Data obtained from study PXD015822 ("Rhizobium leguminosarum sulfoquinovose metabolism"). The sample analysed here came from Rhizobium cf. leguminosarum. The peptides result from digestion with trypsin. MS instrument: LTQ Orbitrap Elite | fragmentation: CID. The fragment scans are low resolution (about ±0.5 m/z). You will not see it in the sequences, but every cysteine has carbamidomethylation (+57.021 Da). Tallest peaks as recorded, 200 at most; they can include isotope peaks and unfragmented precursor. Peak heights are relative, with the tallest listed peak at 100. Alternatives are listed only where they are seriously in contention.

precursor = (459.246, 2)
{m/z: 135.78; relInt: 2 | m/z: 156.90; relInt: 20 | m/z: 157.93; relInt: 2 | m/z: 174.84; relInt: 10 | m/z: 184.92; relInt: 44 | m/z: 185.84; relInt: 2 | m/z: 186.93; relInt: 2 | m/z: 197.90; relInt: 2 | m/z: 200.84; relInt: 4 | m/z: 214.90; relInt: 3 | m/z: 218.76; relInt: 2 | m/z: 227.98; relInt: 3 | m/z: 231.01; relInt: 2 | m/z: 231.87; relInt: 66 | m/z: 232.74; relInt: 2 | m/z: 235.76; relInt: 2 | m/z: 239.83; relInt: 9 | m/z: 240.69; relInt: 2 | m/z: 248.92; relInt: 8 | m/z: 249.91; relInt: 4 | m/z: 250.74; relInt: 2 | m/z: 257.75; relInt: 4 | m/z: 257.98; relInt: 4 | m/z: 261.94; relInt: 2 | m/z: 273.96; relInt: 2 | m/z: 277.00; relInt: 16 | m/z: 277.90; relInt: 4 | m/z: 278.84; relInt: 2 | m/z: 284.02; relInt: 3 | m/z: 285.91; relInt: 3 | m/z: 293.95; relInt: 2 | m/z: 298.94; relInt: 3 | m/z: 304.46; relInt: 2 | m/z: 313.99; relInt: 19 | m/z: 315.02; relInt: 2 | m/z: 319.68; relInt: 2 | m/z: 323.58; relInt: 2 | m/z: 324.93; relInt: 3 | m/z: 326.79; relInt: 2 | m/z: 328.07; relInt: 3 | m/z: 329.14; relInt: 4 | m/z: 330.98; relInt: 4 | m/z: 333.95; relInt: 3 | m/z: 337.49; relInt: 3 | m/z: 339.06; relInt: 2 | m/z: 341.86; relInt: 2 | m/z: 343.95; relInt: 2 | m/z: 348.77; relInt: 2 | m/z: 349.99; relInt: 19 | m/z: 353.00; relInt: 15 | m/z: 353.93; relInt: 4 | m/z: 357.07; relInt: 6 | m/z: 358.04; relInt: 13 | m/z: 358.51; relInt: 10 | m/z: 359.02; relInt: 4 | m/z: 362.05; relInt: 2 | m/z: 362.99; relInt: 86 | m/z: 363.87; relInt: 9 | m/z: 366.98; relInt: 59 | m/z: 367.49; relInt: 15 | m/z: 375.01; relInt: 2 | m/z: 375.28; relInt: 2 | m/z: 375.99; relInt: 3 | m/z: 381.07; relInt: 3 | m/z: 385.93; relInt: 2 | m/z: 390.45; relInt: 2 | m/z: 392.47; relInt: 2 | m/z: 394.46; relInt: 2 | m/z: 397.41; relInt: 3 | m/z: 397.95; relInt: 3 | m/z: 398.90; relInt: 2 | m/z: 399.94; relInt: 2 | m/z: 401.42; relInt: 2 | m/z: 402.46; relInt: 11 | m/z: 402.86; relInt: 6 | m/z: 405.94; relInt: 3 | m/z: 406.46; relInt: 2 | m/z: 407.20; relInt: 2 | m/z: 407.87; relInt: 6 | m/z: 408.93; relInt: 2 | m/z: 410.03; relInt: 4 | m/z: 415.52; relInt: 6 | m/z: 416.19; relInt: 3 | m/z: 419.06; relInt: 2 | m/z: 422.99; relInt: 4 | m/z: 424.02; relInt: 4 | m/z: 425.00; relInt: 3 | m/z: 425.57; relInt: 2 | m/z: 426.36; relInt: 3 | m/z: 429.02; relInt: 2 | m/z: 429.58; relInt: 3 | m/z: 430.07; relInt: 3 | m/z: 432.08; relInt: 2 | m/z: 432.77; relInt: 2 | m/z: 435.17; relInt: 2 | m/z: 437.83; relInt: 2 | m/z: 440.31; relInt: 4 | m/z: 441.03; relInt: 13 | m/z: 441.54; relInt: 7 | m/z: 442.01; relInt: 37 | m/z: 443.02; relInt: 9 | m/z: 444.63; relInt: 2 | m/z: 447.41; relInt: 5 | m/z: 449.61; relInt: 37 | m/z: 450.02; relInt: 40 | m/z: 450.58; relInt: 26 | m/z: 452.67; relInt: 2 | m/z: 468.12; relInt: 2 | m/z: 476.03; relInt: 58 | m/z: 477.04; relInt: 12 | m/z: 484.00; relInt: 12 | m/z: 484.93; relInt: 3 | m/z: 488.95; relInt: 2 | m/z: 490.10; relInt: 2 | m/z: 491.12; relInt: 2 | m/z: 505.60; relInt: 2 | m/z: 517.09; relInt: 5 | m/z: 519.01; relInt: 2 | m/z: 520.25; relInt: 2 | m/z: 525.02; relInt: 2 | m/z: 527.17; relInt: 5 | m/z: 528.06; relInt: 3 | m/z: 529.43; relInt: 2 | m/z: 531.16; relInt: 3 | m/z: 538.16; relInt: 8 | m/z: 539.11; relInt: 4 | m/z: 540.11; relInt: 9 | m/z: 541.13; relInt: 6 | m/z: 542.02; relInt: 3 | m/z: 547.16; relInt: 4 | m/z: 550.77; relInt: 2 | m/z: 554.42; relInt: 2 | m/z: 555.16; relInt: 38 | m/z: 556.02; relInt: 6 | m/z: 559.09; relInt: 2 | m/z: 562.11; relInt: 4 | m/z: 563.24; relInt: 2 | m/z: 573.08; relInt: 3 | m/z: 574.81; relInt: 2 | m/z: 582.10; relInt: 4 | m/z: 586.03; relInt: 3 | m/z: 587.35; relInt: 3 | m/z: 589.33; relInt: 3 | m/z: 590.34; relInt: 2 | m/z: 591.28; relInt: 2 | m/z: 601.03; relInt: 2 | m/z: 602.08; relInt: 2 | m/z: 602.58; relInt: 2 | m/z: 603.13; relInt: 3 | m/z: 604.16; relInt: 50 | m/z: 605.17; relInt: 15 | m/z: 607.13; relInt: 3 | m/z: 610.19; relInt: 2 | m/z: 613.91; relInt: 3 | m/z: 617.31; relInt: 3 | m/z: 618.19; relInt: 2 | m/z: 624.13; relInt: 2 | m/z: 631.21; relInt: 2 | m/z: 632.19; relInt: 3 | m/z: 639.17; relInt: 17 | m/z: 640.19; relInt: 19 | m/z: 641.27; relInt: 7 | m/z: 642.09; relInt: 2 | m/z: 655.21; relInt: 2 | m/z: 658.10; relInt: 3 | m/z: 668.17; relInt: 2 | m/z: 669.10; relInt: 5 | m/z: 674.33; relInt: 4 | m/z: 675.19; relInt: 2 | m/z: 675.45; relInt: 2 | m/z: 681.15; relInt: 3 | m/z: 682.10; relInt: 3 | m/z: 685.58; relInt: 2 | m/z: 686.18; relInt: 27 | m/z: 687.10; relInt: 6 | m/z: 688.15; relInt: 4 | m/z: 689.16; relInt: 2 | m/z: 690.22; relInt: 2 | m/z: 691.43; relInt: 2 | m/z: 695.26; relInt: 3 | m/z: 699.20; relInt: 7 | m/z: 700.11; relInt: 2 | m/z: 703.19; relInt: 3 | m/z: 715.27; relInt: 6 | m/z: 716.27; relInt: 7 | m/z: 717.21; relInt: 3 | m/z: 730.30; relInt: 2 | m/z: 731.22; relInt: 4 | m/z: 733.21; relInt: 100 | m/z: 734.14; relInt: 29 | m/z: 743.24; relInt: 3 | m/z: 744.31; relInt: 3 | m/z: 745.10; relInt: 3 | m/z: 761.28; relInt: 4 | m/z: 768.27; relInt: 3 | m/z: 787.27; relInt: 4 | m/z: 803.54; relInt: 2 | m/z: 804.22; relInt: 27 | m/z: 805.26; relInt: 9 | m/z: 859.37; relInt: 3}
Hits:
* LAEQIMGR	99%
PTMs: none; Formula: C38H68N12O12S; Calculated monoisotopic mass: 916.4800 Da; Cleavages seen: 7 of 7; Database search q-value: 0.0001; Measured neutral mass: 916.477 Da; Order taken from the database: none
Labelled peaks: 174.84 is y1, 231.87 is y2, 362.99 is y3, 476.03 is y4, 604.16 is y5, 733.21 is y6, 366.98 is y6^2, 804.22 is y7, 402.46 is y7^2, 184.92 is b2, 313.99 is b3, 442.01 is b4, 555.16 is b5, 686.18 is b6, 743.24 is b7, 358.04 is y6-H2O^2, 538.16 is b5-NH3, 668.17 is b6-H2O, 156.90 is y1-H2O or a2, 450.02 is prec-H2O^2, 363.87 is y3 M+1, 443.02 is b4 M+1, 477.04 is y4 M+1, 556.02 is b5 M+1, 605.17 is y5 M+1, 687.10 is b6 M+1, 734.14 is y6 M+1, 805.26 is y7 M+1